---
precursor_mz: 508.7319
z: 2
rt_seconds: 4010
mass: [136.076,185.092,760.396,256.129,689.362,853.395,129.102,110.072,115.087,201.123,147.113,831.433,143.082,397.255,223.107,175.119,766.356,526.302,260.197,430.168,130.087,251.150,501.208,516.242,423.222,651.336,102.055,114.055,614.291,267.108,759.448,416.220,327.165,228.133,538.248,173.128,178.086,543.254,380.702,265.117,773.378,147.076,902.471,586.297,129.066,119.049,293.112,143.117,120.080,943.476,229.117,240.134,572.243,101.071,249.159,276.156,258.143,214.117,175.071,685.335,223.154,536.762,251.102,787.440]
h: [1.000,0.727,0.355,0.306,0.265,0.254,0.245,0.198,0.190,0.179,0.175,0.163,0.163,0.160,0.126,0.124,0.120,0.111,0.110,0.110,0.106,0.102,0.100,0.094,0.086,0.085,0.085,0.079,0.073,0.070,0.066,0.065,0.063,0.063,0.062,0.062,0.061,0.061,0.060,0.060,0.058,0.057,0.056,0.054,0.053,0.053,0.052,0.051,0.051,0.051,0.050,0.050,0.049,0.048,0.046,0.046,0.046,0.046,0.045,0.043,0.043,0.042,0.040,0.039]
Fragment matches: y1 +K = 147.113; y2 +E = 276.156; y3 +F = 423.222; y4 +D = 538.248; y5 +L = 651.336; y6 +D = 766.356; y7 +S = 853.395; b2 +YS = 251.102; y1-H2O = 129.102; y1-NH3 = 130.087; y2-H2O = 258.143; a2 = 223.107; imm E = 102.055; imm F = 120.080; imm Y = 136.076
Proposed sequence: YSDLDFEK (confidence 0.99)
Mods: none | Precursor mass error: -0.6 ppm | Backbone bonds with an ion: 7 of 7 | Order not fixed by the main ion series: none

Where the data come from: Species sampled: Mus musculus. Recorded for this sample: genotype: wild type; material: forebrain; extract: integral membrane fraction (carbonate-extracted); time: adult. The peptides come from proteins digested with trypsin.